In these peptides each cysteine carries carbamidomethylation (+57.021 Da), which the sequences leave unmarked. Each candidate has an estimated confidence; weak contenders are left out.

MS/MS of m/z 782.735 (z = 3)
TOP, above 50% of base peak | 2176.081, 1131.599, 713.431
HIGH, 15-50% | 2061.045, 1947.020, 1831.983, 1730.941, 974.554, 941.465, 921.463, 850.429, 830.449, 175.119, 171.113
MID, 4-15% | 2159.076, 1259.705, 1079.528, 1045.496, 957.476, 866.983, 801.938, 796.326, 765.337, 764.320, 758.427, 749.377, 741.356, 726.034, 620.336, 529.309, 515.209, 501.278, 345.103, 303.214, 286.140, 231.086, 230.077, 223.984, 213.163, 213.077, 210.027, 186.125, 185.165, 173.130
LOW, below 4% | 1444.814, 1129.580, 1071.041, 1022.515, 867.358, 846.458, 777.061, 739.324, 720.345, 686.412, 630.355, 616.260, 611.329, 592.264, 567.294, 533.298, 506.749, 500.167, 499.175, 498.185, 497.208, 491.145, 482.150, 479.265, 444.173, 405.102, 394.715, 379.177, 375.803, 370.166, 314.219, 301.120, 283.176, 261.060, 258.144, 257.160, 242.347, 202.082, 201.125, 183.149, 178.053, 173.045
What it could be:
  AVDNDTAGSAGKKPLATESTEKR | 0.99
Mods: none; Calculated monoisotopic mass: 2345.1823 Da; Backbone bonds with an ion: 18 of 22; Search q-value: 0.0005; Protein: Increased sodium tolerance protein 2 (IST2, P38250); Protein's organism: Saccharomyces cerevisiae; Neutral mass: 2345.183 Da; Residues whose order the peaks leave open: A1-V2, G11-K12, P14-L15, T20-E21
Assignments:
| m/z | ion |
|---|---|
| 1131.599 | y10 |
| 2176.081 | y21 |
| 1831.983 | y18 |
| 1947.020 | y19 |
| 830.449 | y16++ |
| 1730.941 | y17 |
| 175.119 | y1 |
| 921.463 | y8 |
| 171.113 | b2 |
| 2061.045 | y20 |
| 850.429 | y7 |
| 2159.076 | y21-NH3 |
| 303.214 | y2 |
| 749.377 | y6 |
| 620.336 | y5 |
| 1259.705 | y11 |
| 286.140 | b3 |
| 345.103 | internal DND |
| 186.125 | internal GK |
| 230.077 | internal DN |
| 801.938 | y15++ |
| 726.034 | y21+++ |
| 515.209 | b5 |
| 1079.528 | y21-H2O++ |
| 758.427 | y14++ |
| 257.160 | internal AGK |
| 1129.580 | y22-NH3++ |
| 630.355 | y11++ |
| 777.061 | precursor-NH3+++ |
| 258.144 | a3 |
| 444.173 | internal VDND |
| 533.298 | y4 |
| 616.260 | b6 |
| 1444.814 | y13 |
| 314.219 | internal GKK |
| 498.185 | b5-NH3 |
| 202.082 | internal DN-CO |

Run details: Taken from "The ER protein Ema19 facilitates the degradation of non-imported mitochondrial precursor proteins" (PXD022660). Organisms in this study: Chlamydomonas reinhardtii and Saccharomyces cerevisiae. Recorded for this sample: material: cell lysate; medium: full medium with 2% glucose; extract: GFP-Trap co-immunoprecipitation, on-bead tryptic digest. Digestion: trypsin. Measurements were performed with Q Exactive HF as the instrument. Multiply charged fragments may be listed at their singly charged m/z, since the data were charge-deconvoluted.